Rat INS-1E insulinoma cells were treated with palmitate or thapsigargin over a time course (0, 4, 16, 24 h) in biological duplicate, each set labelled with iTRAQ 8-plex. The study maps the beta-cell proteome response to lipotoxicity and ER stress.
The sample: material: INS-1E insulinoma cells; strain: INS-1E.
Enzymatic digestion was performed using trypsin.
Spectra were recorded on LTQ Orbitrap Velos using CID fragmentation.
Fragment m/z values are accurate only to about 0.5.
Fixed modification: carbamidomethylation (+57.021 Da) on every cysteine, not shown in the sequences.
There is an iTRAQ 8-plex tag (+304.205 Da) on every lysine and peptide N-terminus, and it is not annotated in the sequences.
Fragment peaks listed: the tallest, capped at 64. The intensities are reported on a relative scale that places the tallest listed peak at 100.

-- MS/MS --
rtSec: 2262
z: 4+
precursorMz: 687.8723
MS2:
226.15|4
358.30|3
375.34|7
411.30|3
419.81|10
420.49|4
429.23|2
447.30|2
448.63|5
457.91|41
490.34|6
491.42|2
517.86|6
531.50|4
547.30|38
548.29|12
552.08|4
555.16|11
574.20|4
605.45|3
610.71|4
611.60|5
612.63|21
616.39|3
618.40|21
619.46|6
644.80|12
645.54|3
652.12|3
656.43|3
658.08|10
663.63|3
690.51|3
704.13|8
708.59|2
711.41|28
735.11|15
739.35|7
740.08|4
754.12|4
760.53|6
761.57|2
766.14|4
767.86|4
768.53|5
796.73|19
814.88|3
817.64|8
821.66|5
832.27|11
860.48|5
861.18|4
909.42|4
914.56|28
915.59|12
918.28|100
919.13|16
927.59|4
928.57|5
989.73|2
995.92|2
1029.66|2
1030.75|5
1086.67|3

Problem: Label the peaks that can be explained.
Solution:
| m/z | ion |
|---|---|
| 375.34 | y3 |
| 490.34 | y4 |
| 547.30 | y5 |
| 618.40 | y6 |
| 760.53 | y8 |
| 817.64 | y9 |
| 914.56 | y10 |
| 457.91 | y10^2 |
| 1029.66 | y11 |
| 1086.67 | y12 |
| 419.81 | b2^2 |
| 796.73 | b11^2 |
| 832.27 | b12^2 |
| 918.28 | b14^2 |
| 1030.75 | b17^2 |
| 358.30 | y3-NH3 |
| 821.66 | b2-NH3 |
| 491.42 | y4 iso1 |
| 548.29 | y5 iso1 |
| 619.46 | y6 iso1 |
| 761.57 | y8 iso1 |
| 915.59 | y10 iso1 |

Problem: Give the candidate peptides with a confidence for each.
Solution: TKPVSVGEAGGAGDPGAAAGDSLR (99%)

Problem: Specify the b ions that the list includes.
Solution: b2, b11, b12, b14 and b17.

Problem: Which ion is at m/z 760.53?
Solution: m/z 760.53 represents y8, namely the last 8 residues (AAAGDSLR), charge 1+.

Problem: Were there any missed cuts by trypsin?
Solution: None.